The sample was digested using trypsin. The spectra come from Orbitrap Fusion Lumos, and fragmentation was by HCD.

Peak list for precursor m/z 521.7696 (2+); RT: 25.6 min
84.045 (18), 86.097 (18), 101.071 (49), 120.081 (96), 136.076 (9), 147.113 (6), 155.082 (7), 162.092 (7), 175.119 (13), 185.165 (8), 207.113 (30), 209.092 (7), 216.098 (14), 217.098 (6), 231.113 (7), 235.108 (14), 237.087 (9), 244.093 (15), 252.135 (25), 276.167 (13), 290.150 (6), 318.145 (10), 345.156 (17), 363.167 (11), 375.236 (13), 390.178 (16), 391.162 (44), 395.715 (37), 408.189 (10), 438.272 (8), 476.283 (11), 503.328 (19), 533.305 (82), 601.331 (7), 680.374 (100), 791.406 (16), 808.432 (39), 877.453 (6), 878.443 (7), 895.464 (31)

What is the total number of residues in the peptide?
Residues: 9.

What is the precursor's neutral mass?
1041.525 Da, i.e. (m/z − 1.00728) × 2.

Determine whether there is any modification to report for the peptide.
No, none to report.

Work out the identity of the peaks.
y1 +R = 175.119, y2 +T = 276.167, y3 +V = 375.236, y4 +T = 476.283, y5 +G = 533.305, y6 +F = 680.374, y7 +Q = 808.432, y8 +S = 895.464, b2 +FS = 235.108, b3 +Q = 363.167, y7-NH3 = 791.406, y7-H2O²⁺ = 395.715, y8-H2O = 877.453, y8-NH3 = 878.443, b2-H2O = 217.098, b3-H2O = 345.156, a2 = 207.113, internal SQ = 216.098, Imm-Q-NH3 = 84.045, Imm-Q = 101.071, Imm-F = 120.081

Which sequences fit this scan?
FSQFGTVTR
Posterior probability: 0.99

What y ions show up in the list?
y1, y2, y3, y4, y5, y6, y7 and y8.

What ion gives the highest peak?
At m/z 680.374: y6, corresponding to the last 6 residues (FGTVTR), charge 1+.